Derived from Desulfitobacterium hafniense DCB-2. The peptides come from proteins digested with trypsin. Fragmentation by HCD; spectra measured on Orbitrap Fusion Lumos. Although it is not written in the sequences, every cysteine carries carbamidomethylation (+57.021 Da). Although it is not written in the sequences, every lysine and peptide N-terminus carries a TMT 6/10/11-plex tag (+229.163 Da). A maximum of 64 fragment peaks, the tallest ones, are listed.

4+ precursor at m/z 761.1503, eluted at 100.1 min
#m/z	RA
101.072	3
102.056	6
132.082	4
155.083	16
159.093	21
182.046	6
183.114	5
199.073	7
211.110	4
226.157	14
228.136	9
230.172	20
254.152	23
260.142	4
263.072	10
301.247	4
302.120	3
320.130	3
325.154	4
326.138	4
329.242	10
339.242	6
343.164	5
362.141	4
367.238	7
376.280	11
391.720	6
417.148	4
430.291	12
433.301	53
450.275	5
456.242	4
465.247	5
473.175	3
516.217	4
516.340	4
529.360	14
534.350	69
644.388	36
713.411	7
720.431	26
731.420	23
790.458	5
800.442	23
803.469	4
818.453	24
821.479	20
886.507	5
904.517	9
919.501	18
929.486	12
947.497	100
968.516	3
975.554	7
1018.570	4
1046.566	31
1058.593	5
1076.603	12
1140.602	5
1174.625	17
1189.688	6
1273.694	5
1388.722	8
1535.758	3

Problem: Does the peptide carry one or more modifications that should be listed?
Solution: Yes, the peptide has oxidation on M12 and oxidation on M19.

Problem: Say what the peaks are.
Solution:
  947.497 b7
  534.350 y3
  433.301 y2
  644.388 b4
  1046.566 b8
  720.431 y4
  818.453 b6
  800.442 b6-H2O
  254.152 int(PGV)
  731.420 b5
  159.093 imm. W
  821.479 y5
  230.172 intact tag
  919.501 a7
  1174.625 b9
  155.083 int(PG)
  529.360 b3
  430.291 b2
  929.486 b7-H2O
  1076.603 y8-CH4SO
  376.280 y1
  263.072 int(DM[Oxidation])
  329.242 b1
  904.517 y6-CH4SO
  228.136 int(VQ)
  1388.722 b11
  975.554 y7-CH4SO
  367.238 int(PGVI)
  713.411 b5-H2O
  102.056 imm. E
  1189.688 y9-CH4SO
  1140.602 y8
  343.164 int(QVD)
  790.458 a6
  1273.694 b10
  803.469 y5-H2O
  362.141 int(VDM[Oxidation])
  1018.570 a8
  417.148 int(DM[Oxidation]PG)
  301.247 a1
  516.340 y3-H2O
  968.516 y6
  1535.758 b12
  101.072 imm. Q
  302.120 int(M[Oxidation]PG)
  320.130 int(TAM[Oxidation])

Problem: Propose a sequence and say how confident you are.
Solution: VTVDSSEVQVDM[Oxidation]PGVITAM[Oxidation]TWTGK (99%)

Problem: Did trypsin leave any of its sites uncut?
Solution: None.

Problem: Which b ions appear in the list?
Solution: b1, b2, b3, b4, b5, b6, b7, b8, b9, b10, b11 and b12.